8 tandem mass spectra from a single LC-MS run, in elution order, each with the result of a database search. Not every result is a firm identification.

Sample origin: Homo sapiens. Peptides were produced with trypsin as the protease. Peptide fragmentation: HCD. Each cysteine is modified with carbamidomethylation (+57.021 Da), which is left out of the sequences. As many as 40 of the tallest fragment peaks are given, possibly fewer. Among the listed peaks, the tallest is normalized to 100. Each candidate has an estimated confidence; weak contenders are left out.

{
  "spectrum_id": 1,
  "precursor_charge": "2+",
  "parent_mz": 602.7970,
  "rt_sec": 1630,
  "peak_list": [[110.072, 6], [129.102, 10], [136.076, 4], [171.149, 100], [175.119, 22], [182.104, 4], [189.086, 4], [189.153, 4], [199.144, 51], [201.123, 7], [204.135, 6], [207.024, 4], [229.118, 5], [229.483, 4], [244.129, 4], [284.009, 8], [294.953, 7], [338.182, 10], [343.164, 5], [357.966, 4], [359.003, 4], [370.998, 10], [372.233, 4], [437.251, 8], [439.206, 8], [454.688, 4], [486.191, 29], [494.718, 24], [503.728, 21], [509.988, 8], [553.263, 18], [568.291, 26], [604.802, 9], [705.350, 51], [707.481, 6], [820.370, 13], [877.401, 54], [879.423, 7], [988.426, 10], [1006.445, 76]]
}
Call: VVEGN(+0.98)HMVYR
Probability correct: 0.99
Calculated mass: 1203.5706 Da | Precursor mass error: +7.3 ppm | Order not fixed by the main ion series: none
Assigned peaks: 175.119 [y1]; 338.182 [y2]; 437.251 [y3]; 568.291 [y4]; 705.350 [y5]; 820.370 [y6]; 877.401 [y7]; 439.206 [y7^2]; 1006.445 [y8]; 503.728 [y8^2]; 553.263 [y9^2]; 199.144 [b2]; 988.426 [y8-H2O]; 494.718 [y8-H2O^2]; 171.149 [a2]; 201.123 [int. VE-CO]; 229.118 [int. VE]; 110.072 [imm H]; 136.076 [imm Y]

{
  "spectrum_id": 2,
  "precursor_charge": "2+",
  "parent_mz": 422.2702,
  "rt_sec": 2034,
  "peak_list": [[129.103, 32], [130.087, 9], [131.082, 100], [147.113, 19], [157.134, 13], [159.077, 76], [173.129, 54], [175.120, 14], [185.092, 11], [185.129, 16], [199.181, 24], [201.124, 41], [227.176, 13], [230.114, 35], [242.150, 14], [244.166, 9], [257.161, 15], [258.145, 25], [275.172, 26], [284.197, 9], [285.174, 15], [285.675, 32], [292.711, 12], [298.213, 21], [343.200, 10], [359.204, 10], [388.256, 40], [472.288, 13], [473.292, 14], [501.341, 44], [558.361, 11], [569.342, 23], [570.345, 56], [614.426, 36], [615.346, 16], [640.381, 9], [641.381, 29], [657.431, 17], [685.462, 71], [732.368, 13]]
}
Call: SAALIIQK
Probability correct: 0.99
Calculated mass: 842.5226 Da | Precursor mass error: +3.9 ppm | Order not fixed by the main ion series: S1-A2
Assigned peaks: 147.113 [y1]; 275.172 [y2]; 388.256 [y3]; 501.341 [y4]; 614.426 [y5]; 685.462 [y6]; 159.077 [b2]; 230.114 [b3]; 343.200 [b4]; 129.103 [y1-H2O]; 130.087 [y1-NH3]; 257.161 [y2-H2O]; 258.145 [y2-NH3]; 131.082 [a2]; 157.134 [int. AL-CO]; 185.129 [int. AL]; 199.181 [int. LI-CO]; 227.176 [int. LI]; 242.150 [int. IQ]; 298.213 [int. ALI]

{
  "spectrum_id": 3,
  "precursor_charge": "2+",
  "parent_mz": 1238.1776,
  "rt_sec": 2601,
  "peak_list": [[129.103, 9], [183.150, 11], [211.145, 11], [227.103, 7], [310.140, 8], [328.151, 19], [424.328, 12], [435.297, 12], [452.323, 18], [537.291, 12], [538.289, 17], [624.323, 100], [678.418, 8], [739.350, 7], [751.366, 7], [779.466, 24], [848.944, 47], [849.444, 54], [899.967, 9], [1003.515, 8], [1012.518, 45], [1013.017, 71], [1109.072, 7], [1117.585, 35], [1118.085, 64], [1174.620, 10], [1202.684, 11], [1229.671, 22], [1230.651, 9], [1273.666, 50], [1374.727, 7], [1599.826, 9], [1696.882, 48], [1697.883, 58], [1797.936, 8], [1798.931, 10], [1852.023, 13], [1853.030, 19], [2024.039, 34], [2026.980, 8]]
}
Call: KIPIPETPPQTPPQVLDSPHQR
Probability correct: 0.90
Calculated mass: 2474.3282 Da | Precursor mass error: +5.0 ppm | Order not fixed by the main ion series: K1-I2, P3-I4, P5-E6, P9-Q10, P12-L16, P19-R22
Assigned peaks: 537.291 [y4]; 624.323 [y5]; 739.350 [y6]; 1273.666 [y11]; 1374.727 [y12]; 1599.826 [y14]; 1696.882 [y15]; 848.944 [y15^2]; 1797.936 [y16]; 2024.039 [y18]; 1012.518 [y18^2]; 1117.585 [y20^2]; 452.323 [b4]; 678.418 [b6]; 779.466 [b7]; 1202.684 [b11]; 1852.023 [b17]; 1003.515 [y18-H2O^2]; 1109.072 [y20-NH3^2]; 435.297 [b4-NH3]; 424.328 [a4]; 1229.671 [prec-NH3^2]; 183.150 [int. IP-CO]; 211.145 [int. IP]; 227.103 [int. PE]; 310.140 [int. PET-H2O]; 328.151 [int. PET]; 538.289 [int. PIPET]; 849.444 [y15^2 iso1]; 1013.017 [y18^2 iso1]; 1118.085 [y20^2 iso1]; 1697.883 [y15 iso1]; 1798.931 [y16 iso1]; 1853.030 [b17 iso1]

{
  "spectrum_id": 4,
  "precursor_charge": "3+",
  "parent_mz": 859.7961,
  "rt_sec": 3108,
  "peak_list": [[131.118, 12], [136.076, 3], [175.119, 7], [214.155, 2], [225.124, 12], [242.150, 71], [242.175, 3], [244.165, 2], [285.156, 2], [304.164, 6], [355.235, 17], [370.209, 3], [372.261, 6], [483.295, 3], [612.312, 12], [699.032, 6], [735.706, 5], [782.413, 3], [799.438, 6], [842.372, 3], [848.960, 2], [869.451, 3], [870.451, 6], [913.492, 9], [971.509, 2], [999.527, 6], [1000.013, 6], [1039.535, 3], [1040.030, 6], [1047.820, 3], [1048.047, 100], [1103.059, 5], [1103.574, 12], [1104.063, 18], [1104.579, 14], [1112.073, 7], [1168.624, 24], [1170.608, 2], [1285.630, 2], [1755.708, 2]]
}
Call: LQIQPGDEVVQINEQVVVREER
Probability correct: 0.90
Calculated mass: 2576.3558 Da | Precursor mass error: +4.1 ppm | Order not fixed by the main ion series: L1-Q2, G6-D7, E8-V9, V10-E20
Assigned peaks: 175.119 [y1]; 304.164 [y2]; 799.438 [y13^2]; 913.492 [y15^2]; 999.527 [y17^2]; 1048.047 [y18^2]; 1112.073 [y19^2]; 1168.624 [y20^2]; 242.150 [b2]; 355.235 [b3]; 483.295 [b4]; 1039.535 [y18-NH3^2]; 1103.059 [y19-H2O^2]; 225.124 [b2-NH3]; 214.155 [a2]; 370.209 [int. QIQ]; 1040.030 [y18-NH3^2 iso1]

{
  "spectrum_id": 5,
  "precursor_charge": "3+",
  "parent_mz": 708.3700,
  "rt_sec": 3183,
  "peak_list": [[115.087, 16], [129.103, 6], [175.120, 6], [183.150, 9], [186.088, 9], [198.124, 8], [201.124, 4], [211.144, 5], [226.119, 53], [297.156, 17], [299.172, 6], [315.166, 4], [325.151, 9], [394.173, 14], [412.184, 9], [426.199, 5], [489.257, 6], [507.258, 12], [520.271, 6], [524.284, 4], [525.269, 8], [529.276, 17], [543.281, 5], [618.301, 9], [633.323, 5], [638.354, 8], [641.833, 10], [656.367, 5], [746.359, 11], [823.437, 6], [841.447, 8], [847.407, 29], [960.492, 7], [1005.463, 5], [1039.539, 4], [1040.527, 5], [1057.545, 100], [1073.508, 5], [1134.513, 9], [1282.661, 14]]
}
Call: Q(+0.98)GGVSLLGQPQPLTQEQWR
Probability correct: 0.60
Could also be: QGGVSLLGQ(+0.98)PQPLTQEQWR - 0.40
Positional isomers that this scan does not fully resolve.
Assigned peaks (top candidate): 175.120 [y1]; 489.257 [y3]; 618.301 [y4]; 746.359 [y5]; 847.407 [y6]; 960.492 [y7]; 1057.545 [y8]; 529.276 [y8^2]; 1282.661 [y10]; 641.833 [y10^2]; 543.281 [b6]; 656.367 [b7]; 841.447 [b9]; 1039.539 [y8-H2O]; 1040.527 [y8-NH3]; 520.271 [y8-H2O^2]; 633.323 [y10-NH3^2]; 325.151 [b4-H2O]; 412.184 [b5-H2O]; 525.269 [b6-H2O]; 638.354 [b7-H2O]; 823.437 [b9-H2O]; 183.150 [int. PL-CO]; 186.088 [int. GQ]; 198.124 [int. QP-CO]; 201.124 [int. SL]; 211.144 [int. PL]; 226.119 [int. QP]; 299.172 [int. LGQ]

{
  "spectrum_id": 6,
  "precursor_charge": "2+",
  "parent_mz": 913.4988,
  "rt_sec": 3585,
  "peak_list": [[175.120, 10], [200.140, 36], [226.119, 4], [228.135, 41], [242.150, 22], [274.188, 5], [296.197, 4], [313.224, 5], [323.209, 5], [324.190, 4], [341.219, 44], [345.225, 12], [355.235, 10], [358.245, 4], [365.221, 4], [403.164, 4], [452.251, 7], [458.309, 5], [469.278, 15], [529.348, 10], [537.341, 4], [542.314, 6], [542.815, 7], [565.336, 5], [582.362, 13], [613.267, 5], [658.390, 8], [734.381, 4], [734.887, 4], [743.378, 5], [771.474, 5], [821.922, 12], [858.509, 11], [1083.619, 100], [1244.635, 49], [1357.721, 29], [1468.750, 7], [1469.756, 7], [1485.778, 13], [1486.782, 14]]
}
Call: NLLQLCPQ(+0.98)SLEALAVR
Probability correct: 0.99
Calculated mass: 1824.9768 Da | Precursor mass error: +3.4 ppm | Order not fixed by the main ion series: N1-L2, C6-Q8
Assigned peaks: 175.120 [y1]; 274.188 [y2]; 345.225 [y3]; 458.309 [y4]; 529.348 [y5]; 658.390 [y6]; 771.474 [y7]; 858.509 [y8]; 1244.635 [y11]; 1357.721 [y12]; 1485.778 [y13]; 228.135 [b2]; 341.219 [b3]; 469.278 [b4]; 582.362 [b5]; 1468.750 [y13-NH3]; 734.381 [y13-H2O^2]; 323.209 [b3-H2O]; 324.190 [b3-NH3]; 452.251 [b4-NH3]; 565.336 [b5-NH3]; 200.140 [a2]; 313.224 [a3]; 242.150 [int. LQ]; 355.235 [int. LLQ]; 734.887 [y13-H2O^2 iso1]; 1469.756 [y13-NH3 iso1]; 1486.782 [y13 iso1]

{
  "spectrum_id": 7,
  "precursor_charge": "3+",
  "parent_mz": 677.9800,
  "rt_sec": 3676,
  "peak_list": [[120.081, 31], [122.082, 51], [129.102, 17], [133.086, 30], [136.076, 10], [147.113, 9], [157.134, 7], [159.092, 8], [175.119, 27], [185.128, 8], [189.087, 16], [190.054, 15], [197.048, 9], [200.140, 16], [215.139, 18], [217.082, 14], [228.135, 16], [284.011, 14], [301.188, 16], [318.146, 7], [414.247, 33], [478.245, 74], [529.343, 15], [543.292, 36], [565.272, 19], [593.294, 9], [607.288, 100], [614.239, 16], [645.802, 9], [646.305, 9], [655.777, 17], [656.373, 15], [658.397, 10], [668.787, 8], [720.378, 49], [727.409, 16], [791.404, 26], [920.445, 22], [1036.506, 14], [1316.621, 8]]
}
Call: TSFGSLTDSSEEALEGM(+15.99)VR
Probability correct: 0.90
Calculated mass: 2030.9103 Da | Precursor mass error: +3.9 ppm | Order not fixed by the main ion series: T1-S2, F3-L6, T7-E11, G16-V18
Assigned peaks: 175.119 [y1]; 478.245 [y4]; 607.288 [y5]; 720.378 [y6]; 791.404 [y7]; 920.445 [y8]; 189.087 [b2]; 593.294 [b6]; 414.247 [y4-CH4SO]; 543.292 [y5-CH4SO]; 656.373 [y6-CH4SO]; 727.409 [y7-CH4SO]; 318.146 [b3-H2O]; 157.134 [int. AL-CO]; 185.128 [int. AL]; 215.139 [int. LT]; 217.082 [int. TD]; 120.081 [imm F]

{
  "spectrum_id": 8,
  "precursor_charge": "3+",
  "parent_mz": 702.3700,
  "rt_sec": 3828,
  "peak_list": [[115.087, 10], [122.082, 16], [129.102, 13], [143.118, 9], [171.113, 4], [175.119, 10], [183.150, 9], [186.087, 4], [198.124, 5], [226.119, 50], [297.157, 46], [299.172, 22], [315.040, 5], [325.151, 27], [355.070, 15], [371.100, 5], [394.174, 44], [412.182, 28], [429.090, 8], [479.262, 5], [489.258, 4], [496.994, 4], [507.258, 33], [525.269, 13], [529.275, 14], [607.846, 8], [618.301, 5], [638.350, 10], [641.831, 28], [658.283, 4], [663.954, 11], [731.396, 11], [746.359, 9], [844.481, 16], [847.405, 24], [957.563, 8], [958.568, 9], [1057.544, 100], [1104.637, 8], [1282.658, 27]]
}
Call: (-17.03)-QGGVSLLGQPQPLTQEQWR
Probability correct: 0.99
Calculated mass: 2104.0702 Da | Precursor mass error: +8.6 ppm | Order not fixed by the main ion series: Q1-V4, G8-Q9, P10-Q11, P12-L13, Q17-W18
Assigned peaks: 175.119 [y1]; 489.258 [y3]; 618.301 [y4]; 746.359 [y5]; 847.405 [y6]; 1057.544 [y8]; 529.275 [y8^2]; 1282.658 [y10]; 641.831 [y10^2]; 325.151 [b4]; 412.182 [b5]; 525.269 [b6]; 638.350 [b7]; 394.174 [b5-H2O]; 507.258 [b6-H2O]; 297.157 [a4]; 143.118 [int. LG-CO]; 171.113 [int. LG]; 186.087 [int. GQ]; 198.124 [int. QP-CO]; 226.119 [int. QP]; 299.172 [int. LGQ]